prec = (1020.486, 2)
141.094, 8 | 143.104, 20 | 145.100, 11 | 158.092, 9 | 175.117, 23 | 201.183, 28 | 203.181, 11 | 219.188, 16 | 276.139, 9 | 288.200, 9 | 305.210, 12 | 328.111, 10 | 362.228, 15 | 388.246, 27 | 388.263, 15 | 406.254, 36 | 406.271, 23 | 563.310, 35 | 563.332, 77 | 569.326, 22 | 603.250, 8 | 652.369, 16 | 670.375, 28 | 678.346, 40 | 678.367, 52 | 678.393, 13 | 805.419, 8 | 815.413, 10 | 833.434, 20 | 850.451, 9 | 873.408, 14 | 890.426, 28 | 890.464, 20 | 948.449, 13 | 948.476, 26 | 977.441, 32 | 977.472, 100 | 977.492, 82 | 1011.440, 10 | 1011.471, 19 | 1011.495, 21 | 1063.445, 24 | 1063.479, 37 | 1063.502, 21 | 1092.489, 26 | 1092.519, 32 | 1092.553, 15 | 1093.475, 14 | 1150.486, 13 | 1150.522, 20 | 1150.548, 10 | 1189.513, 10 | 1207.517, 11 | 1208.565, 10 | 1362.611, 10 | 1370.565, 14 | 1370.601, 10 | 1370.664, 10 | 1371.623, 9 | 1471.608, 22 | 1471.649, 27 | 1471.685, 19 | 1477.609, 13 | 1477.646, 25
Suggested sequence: [iTRAQ8plex]-TYTYDDSPDDFQLR
P(correct): 0.99
Molecular formula: C83[13C]7H130N21[15N]O32
Monoisotopic mass: 2038.9427 Da
Explained intensity: 47%
Bonds covered: 11 of 13
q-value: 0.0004
Protein: Glucosylceramidase (GBA, A0ABI7WYW2)
Location: 122-135
Protein's organism: Felis catus
Measured neutral mass: 2038.957 Da
Order not fixed by the main ion series: P8-D9, F11-Q12
What each peak is: 175.117 [y(1)+]; 288.200 [y(2)+]; 563.332 [y(4)+]; 678.367 [y(5)+]; 890.426 [y(7)+]; 977.472 [y(8)+]; 1092.489 [y(9)+]; 1207.517 [y(10)+]; 1370.601 [y(11)+]; 1471.649 [y(12)+]; 406.254 [b(1)+]; 569.326 [b(2)+]; 670.375 [b(3)+]; 833.434 [b(4)+]; 948.449 [b(5)+]; 1063.479 [b(6)+]; 1150.522 [b(7)+]; 1362.611 [b(9)+]; 1477.609 [b(10)+]; 158.092 [y(1)-NH3+]; 873.408 [y(7)-NH3+]; 1189.513 [y(10)-H2O+]; 652.369 [b(3)-H2O+]; 815.413 [b(4)-H2O+]; 1011.471 [precursor-H2O++]; 305.210 [intact tag]

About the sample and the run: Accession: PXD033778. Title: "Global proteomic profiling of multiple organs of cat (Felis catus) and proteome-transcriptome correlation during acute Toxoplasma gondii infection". The sample was taken from Felis catus. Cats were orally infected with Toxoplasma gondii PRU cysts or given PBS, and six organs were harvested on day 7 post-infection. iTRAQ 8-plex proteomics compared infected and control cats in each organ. enzyme=trypsin. What were the spectra measured on? TripleTOF 5600.